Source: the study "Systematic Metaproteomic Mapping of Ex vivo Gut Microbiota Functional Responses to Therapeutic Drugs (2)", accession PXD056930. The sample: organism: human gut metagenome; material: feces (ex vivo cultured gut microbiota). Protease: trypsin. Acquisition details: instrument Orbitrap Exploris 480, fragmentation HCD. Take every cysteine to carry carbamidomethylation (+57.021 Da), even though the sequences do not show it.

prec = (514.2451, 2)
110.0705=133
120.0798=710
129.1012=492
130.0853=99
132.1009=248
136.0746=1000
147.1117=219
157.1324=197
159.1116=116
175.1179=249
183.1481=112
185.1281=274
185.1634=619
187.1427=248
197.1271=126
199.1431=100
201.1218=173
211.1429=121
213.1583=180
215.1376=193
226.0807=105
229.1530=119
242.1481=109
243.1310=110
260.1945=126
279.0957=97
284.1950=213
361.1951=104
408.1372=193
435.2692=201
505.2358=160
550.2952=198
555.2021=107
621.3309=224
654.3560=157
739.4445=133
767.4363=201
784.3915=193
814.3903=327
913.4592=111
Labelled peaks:
- imm F, 120.0798
- imm Y, 136.0746
- y1, 175.1179
- b2-H2O, 226.0807
- y3, 435.2692
- precursor-H2O++, 505.2358
- y4, 550.2952
- y5, 621.3309
- y6, 784.3915
Peptide matches:
  QDYADFLR	99%
Mods: none
Molecular formula: C46H66N12O15
Calculated mass: 1026.4771 Da
Share of listed intensity explained: 35%
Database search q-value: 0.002
Measured neutral mass: 1026.476 Da
Order not fixed by the main ion series: Q1-D2, F6-L7